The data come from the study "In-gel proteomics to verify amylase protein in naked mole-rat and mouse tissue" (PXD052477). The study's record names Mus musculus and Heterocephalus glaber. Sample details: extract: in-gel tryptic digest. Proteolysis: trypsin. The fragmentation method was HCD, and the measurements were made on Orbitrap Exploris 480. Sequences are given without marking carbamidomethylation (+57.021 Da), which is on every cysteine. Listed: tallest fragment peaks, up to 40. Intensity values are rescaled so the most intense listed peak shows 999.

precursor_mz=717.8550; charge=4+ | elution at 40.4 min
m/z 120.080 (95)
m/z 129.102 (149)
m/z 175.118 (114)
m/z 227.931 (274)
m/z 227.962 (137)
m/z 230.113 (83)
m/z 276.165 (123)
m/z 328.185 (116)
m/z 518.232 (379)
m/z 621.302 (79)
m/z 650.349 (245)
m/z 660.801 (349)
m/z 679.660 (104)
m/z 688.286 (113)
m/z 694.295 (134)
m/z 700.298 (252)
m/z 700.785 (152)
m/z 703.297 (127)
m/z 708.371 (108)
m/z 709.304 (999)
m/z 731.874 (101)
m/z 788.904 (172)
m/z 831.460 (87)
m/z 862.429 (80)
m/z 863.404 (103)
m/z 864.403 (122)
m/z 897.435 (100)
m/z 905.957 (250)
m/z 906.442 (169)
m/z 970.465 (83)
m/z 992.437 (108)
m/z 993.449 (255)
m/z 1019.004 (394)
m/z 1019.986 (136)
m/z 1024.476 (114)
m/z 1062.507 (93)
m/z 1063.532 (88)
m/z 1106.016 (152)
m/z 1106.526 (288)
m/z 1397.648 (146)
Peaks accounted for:
m/z 175.118: y1
m/z 650.349: y11 2+
m/z 731.874: y12 2+
m/z 788.904: y13 2+
m/z 862.429: y14 2+
m/z 905.957: y15 2+
m/z 970.465: y16 2+
m/z 1019.004: y17 2+
m/z 679.660: y17 3+
m/z 1062.507: y18 2+
m/z 1106.016: y19 2+
m/z 897.435: y15-NH3 2+
m/z 230.113: TGA internal
m/z 120.080: F immonium
m/z 1106.526: y19 2+ iso1
Peptide call: SDITGALSSPESFNYGVEAHEAFKRR [0.90]
PTMs: none
Molecular formula: C125H190N36O42
Precursor error: +2.5 ppm
Explained intensity: 33%
Cleavages seen: 10 of 25
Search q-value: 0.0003
Neutral mass: 2867.391 Da
Stretches of unproven order: S1-L7, G16-R25